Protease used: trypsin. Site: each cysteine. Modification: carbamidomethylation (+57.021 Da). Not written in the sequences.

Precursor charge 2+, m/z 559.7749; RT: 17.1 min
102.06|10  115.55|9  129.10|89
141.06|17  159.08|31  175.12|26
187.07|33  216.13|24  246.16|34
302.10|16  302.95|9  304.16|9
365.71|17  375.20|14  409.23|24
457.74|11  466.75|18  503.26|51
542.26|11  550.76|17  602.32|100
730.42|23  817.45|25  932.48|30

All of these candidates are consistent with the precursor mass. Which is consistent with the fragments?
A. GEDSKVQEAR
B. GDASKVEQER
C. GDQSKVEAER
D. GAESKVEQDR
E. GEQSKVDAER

The answer is GEDSKVQEAR, option A.

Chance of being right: 0.99
Ion assignments:
y5+	602.32
y4+	503.26
y2+	246.16
b2+	187.07
a2+	159.08
y8+	932.48
y1+	175.12
y7+	817.45
y7++	409.23
int SK	216.13
y6+	730.42
y8++	466.75
precursor-H2O++	550.76
y6++	365.71
b3+	302.10
y3+	375.20
y8-H2O++	457.74
imm. E	102.06